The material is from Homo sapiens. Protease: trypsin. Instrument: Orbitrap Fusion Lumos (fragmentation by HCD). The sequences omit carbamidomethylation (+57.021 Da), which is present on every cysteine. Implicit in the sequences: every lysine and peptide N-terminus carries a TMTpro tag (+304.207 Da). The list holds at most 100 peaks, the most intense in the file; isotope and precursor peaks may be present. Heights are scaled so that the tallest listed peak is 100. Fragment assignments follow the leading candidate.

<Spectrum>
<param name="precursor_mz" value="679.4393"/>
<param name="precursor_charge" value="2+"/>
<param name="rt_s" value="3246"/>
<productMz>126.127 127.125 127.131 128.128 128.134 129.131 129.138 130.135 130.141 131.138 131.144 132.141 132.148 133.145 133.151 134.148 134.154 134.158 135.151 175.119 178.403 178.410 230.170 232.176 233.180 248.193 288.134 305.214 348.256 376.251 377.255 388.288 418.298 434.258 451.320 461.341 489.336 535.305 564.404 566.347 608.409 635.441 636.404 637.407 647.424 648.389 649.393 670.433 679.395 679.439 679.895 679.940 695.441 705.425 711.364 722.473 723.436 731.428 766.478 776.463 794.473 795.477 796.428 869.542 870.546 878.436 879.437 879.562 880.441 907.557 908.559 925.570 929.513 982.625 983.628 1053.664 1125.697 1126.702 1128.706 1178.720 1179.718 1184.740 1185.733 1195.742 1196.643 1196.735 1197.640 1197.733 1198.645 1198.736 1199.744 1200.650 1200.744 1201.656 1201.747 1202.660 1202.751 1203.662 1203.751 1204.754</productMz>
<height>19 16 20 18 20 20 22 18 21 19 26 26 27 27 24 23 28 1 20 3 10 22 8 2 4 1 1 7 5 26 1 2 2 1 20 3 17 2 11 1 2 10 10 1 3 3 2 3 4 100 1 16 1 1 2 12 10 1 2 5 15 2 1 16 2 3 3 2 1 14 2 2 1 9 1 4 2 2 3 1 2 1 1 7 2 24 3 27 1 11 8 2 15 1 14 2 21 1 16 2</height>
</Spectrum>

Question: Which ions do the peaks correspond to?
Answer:
ion	m/z
y1 +K	451.320
y2 +L	564.404
y3 +A	635.441
y4 +S	722.473
y5 +F	869.542
y6 +I	982.625
b1 +A	376.251
b2 +I	489.336
b3 +F	636.404
b4 +S	723.436
b5 +A	794.473
b6 +L	907.557
b4-H2O	705.425
b5-H2O	776.463
a1	348.256
a2	461.341
a3	608.409
a4	695.441
a5	766.478
a6	879.562
parent-H2O++	670.433
parent++	679.439
intact tag	305.214
reporter	126.127
reporter	127.125
reporter	127.131
reporter	128.128
reporter	128.134
reporter	129.131
reporter	129.138
reporter	130.135
reporter	130.141
reporter	131.138
reporter	131.144
reporter	132.141
reporter	132.148
reporter	133.145
reporter	133.151
reporter	134.148
reporter	134.154
reporter	134.158
reporter	135.151
b1 M+1	377.255
b3 M+1	637.407
parent++ M+1	679.940
b5 M+1	795.477
y5 M+1	870.546
b6 M+1	908.559
y6 M+1	983.628

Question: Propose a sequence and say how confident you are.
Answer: AIFSALK - high

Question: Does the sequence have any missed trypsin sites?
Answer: The peptide contains none.

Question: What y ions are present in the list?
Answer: y1, y2, y3, y4, y5 and y6.